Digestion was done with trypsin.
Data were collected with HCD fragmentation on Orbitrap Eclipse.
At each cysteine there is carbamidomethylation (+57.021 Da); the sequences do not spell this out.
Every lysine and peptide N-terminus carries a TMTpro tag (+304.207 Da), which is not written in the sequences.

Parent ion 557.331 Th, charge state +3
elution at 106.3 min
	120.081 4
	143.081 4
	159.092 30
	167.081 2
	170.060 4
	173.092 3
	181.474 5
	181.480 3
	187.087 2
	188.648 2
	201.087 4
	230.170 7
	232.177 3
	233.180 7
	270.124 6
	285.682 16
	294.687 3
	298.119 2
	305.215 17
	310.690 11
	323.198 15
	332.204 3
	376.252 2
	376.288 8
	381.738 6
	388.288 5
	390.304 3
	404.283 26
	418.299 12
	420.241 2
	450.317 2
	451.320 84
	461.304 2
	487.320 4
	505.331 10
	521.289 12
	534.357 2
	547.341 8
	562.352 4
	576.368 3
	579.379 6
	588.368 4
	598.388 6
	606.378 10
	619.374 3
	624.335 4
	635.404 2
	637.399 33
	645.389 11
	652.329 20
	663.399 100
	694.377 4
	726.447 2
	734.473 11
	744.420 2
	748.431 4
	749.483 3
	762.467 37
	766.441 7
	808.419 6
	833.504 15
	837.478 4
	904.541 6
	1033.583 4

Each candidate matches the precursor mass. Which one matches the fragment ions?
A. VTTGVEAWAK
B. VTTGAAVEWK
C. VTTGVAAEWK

Answer: C, VTTGVAAEWK. Compare the matched b and y ions: 6 for A, 9 for B and 12 for C.

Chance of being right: 0.99
Peaks accounted for:
143.081  internal-AA
159.092  Imm-W
173.092  internal-AE-CO
201.087  internal-AE
305.215  tag ion
310.690  y2-NH3++
376.288  a1
404.283  b1
451.320  y1
487.320  b2-H2O
505.331  b2
588.368  b3-H2O
606.378  b3
635.404  a4
637.399  y2
645.389  b4-H2O
663.399  b4
734.473  a5
748.431  y3-H2O
762.467  b5
766.441  y3
833.504  b6
837.478  y4
904.541  b7
1033.583  b8